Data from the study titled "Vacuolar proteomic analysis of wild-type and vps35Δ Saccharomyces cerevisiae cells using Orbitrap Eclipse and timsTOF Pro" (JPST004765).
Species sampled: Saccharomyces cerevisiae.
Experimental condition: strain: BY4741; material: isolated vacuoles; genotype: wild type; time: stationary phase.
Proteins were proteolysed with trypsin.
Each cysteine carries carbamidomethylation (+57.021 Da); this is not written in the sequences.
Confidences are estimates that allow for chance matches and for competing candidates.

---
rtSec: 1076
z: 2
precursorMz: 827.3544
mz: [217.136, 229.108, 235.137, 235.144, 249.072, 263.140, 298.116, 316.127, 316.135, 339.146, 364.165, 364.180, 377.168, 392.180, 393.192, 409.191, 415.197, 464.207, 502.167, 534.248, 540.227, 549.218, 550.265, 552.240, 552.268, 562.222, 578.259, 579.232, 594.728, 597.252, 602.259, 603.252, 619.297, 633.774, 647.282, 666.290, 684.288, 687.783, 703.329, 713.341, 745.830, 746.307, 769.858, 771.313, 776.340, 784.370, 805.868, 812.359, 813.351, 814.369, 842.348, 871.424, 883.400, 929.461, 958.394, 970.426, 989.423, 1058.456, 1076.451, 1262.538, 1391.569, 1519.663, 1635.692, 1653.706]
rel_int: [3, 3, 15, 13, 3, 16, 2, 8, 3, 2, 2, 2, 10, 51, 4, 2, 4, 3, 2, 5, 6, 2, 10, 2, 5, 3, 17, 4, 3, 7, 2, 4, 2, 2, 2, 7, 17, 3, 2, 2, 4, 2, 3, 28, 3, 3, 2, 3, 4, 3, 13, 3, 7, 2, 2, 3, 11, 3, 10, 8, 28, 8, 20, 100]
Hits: {"YVEWSFASSGYKDD": "99%"}
Molecular formula: C76H100N16O26
Monoisotopic mass: 1652.6995 Da
Precursor error: -3.2 ppm
Share of listed intensity explained: 73%
Backbone bonds with an ion: 12 of 13
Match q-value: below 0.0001
Measured neutral mass: 1652.694 Da
Residues the ladder does not order: none
Ion assignments:
a2: 235.14
y2: 249.07
b2: 263.14
a3: 364.18
y3: 377.17
b3: 392.18
int(VEW): 415.20
y4: 540.23
a4: 550.27
b4: 578.26
y5-H2O: 579.23
y5: 597.25
b5-H2O: 647.28
y6: 684.29
y12-NH3(2+): 687.78
b12(2+): 703.33
y13(2+): 745.83
y7: 771.31
a6: 784.37
b6: 812.36
y8: 842.35
b7: 883.40
b8: 970.43
y9: 989.42
y10-H2O: 1058.46
y10: 1076.45
y11: 1262.54
y12: 1391.57
prec: 1653.71